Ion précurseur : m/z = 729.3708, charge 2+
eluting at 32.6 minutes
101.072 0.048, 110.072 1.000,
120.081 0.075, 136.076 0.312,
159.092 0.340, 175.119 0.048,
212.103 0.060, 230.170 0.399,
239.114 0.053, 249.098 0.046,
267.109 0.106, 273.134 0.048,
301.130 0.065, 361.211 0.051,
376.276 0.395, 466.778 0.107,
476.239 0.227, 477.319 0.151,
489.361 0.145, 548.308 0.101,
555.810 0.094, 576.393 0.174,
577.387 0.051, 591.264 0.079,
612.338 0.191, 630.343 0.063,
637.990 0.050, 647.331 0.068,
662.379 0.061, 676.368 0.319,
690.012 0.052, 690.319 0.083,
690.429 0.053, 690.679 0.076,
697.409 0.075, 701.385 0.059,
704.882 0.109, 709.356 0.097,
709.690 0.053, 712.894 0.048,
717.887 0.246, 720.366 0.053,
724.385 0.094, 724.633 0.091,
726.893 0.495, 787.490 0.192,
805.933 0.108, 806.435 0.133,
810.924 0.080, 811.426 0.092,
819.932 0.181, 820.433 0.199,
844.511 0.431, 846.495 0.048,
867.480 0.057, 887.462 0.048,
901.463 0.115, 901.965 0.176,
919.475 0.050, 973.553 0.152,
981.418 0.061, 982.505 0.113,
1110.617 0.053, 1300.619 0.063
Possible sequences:
1. [TMT6plex]-MN[Deamidated]DAFGDTK[TMT6plex]: 0.55
Annotation: 120.081 [imm. F] | 230.170 [whole tag] | 361.211 [b1+] | 376.276 [y1+] | 476.239 [b2+] | 477.319 [y2+] | 591.264 [b3+] | 720.366 [prec-H2O++] | 867.480 [y6+] | 981.418 [b7+] | 982.505 [y7+]

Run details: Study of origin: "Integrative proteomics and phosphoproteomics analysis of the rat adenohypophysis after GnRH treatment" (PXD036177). The biological source of the sample is Rattus norvegicus. Conditions of this sample: material: adenohypophysis; multiplexed conditions: negative control and GnRH (gonadorelin) treated. The digesting enzyme was trypsin. Acquisition details: instrument Q Exactive HF, fragmentation HCD.